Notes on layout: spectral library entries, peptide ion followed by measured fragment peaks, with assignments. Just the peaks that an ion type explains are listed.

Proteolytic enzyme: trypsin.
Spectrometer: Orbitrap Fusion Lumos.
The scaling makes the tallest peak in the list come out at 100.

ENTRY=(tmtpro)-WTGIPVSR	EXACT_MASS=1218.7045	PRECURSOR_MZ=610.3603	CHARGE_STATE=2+
#mz;I;ion
175.119;77;y1
245.124;41;y2-NH3
262.150;15;y2
305.214;26;cleaved tag
441.245;82;y4-NH3
458.272;81;y4
463.299;30;a1
491.294;39;b1
592.341;16;b2
628.376;23;y6
649.363;93;b3
729.426;51;y7
734.451;42;a4
762.447;100;b4
Est. probability: 99%

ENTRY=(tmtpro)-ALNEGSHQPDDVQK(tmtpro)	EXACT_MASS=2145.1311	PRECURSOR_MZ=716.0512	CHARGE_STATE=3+
#mz;I;ion
110.071;30;imm. H
305.214;37;cleaved tag
348.255;20;a1
376.252;76;b1
451.320;73;y1
498.266;20;b7-H2O++
507.267;39;b7++
571.298;68;b8++
579.378;34;y2
678.445;18;y3
732.418;21;b4
789.440;23;b5
793.472;14;y4
848.480;11;a6
858.461;16;b6-H2O
876.475;53;b6
996.513;23;b7-NH3
1005.553;100;y6
1013.535;17;b7
Est. probability: 99%